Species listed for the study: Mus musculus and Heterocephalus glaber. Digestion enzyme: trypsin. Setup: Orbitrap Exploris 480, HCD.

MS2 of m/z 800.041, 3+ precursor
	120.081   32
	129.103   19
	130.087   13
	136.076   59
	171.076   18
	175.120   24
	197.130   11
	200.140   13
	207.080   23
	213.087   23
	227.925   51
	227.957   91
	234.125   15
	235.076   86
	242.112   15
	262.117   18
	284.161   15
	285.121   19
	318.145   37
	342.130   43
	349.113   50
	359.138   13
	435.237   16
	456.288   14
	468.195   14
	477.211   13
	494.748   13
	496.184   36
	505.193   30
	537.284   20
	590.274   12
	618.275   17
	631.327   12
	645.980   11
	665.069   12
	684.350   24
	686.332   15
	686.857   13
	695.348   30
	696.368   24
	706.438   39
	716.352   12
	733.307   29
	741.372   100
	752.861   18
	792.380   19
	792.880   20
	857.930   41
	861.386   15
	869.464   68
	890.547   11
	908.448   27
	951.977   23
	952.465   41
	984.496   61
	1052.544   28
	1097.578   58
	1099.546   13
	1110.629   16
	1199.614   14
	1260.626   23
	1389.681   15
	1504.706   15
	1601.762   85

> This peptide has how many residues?
A total of 20 residues.

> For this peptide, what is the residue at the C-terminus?
Arginine [R].

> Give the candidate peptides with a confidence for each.
#1 M(ox)SNFSTIPDEYLDKGFSFQR | near certain

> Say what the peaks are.
y(1) = 175.12, y(4) = 537.28, y(5) = 684.35, y(6) = 741.37, y(7) = 869.46, y(7)++ = 435.24, y(8) = 984.50, y(9) = 1097.58, y(10) = 1260.63, y(11) = 1389.68, y(11)++ = 695.35, y(12) = 1504.71, y(12)++ = 752.86, y(13) = 1601.76, y(14)++ = 857.93, y(15)++ = 908.45, y(16)++ = 951.98, b(2) = 235.08, b(3) = 349.11, b(4) = 496.18, y(11)-H2O++ = 686.33, y(13)-H2O++ = 792.38, y(13)-NH3++ = 792.88, b(2)-CH4SO = 171.08, b(3)-CH4SO = 285.12, a(2) = 207.08, a(4) = 468.20, internal PD = 213.09, internal NF-CO = 234.13, internal NF = 262.12, internal PDE = 342.13, internal PDEY = 505.19, internal PDEYLD = 733.31, Imm-F = 120.08, Imm-Y = 136.08